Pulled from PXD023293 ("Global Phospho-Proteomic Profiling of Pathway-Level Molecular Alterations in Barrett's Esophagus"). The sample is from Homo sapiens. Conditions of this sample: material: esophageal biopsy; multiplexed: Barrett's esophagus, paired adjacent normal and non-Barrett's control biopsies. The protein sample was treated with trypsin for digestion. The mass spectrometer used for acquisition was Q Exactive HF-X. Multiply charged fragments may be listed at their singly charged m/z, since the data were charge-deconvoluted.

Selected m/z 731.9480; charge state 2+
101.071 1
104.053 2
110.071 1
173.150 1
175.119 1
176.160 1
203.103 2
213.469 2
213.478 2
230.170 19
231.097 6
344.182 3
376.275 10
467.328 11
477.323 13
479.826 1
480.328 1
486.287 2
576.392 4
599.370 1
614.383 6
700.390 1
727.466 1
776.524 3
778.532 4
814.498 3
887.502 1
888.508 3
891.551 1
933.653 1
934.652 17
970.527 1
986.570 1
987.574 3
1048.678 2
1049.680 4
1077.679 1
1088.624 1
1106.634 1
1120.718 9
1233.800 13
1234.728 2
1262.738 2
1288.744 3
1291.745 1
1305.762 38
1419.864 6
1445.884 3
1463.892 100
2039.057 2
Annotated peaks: 376.275 = y1 | 477.323 = y2 | 576.392 = y3 | 933.653 = y4 | 467.328 = y4^2+ | 1048.678 = y5 | 231.097 = b2 | 344.182 = b3 | 887.502 = b6 | 986.570 = b7 | 203.103 = a2 | 230.170 = intact tag
Peptide call: TELADK[TMT6plex]VTK[TMT6plex]
Probability: 99%
Competing matches: -
PTMs: a TMT 6/10/11-plex tag on K6 and a TMT 6/10/11-plex tag on K9
Elemental formula: C59[13C]8H117N13[15N]2O20
Theoretical neutral mass: 1461.8808 Da
Explained intensity: 23%
Cleavages seen: 7 of 8
Protein: Myosin-9 (MYH9, P35579)
Species: Homo sapiens
Residues whose order the peaks leave open: T1-E2